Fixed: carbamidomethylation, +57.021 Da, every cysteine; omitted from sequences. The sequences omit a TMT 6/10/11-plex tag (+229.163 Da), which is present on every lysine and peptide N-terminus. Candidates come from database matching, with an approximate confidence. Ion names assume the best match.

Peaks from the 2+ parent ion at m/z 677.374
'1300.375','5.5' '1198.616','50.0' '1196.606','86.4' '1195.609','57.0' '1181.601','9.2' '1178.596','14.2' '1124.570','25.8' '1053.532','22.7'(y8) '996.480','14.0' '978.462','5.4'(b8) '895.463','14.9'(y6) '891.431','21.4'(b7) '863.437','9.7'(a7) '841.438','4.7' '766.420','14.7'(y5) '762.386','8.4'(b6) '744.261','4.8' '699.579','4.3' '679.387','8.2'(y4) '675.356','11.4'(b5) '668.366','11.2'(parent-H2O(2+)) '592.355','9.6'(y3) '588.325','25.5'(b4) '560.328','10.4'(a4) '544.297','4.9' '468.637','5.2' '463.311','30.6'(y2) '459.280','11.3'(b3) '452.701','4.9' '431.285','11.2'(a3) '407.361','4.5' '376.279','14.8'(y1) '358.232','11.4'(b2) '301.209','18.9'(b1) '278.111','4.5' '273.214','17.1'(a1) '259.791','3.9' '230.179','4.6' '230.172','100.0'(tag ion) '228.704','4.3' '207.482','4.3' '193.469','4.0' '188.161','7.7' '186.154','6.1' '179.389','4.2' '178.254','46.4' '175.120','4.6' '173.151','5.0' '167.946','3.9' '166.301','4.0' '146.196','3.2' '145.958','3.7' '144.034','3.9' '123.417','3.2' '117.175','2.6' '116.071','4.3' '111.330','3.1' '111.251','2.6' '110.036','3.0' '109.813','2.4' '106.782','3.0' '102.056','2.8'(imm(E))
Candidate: AGTESSESK, 99%
PTMs: only the fixed ones
Explained intensity: 47%
Cleavages seen: 8 of 8
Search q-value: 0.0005
Source protein: 4Fe-4S ferredoxin iron-sulfur binding domain protein (Dhaf_3360, B8G2M8)
Taxon: Desulfitobacterium hafniense
Observed mass: 1352.733 Da
Cleavage: one end was not made by the enzyme
Order taken from the database: none

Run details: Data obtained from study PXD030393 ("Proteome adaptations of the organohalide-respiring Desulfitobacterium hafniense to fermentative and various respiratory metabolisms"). Sample organism: Desulfitobacterium hafniense DCB-2. Sample conditions: strain: DCB-2; material: cells; extract: OFF-Gel peptide fraction; fraction: 02. The proteins had been digested by trypsin. The spectra come from Orbitrap Fusion Lumos, and fragmentation was by HCD.